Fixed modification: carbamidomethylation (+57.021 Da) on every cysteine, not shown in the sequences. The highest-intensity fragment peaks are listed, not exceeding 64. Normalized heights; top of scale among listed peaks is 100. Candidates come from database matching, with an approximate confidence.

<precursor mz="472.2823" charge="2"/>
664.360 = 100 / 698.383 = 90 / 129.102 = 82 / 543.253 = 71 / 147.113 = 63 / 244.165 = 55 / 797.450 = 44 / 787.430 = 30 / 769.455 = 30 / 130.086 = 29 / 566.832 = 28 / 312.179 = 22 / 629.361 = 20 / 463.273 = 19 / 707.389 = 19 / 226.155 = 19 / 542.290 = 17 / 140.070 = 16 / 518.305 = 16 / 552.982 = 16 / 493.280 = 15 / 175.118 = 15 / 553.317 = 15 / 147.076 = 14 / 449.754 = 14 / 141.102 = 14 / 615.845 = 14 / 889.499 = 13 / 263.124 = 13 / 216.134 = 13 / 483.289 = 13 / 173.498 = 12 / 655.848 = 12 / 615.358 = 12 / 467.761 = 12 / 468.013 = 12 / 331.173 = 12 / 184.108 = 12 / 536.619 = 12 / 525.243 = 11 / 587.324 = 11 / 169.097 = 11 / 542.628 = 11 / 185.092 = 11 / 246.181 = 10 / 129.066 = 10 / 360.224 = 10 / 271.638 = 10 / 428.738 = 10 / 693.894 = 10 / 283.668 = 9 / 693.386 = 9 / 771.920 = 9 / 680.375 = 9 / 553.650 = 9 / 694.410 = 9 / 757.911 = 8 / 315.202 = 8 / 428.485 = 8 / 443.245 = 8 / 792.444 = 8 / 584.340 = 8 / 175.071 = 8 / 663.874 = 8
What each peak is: none made
Possible peptides: no reliable match
Precursor neutral mass: 942.550 Da

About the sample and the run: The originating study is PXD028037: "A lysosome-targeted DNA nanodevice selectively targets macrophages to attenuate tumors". The sample comes from Mus musculus. Digestion was done with trypsin. The measurements used Orbitrap Fusion Lumos as the mass spectrometer and HCD for fragmentation.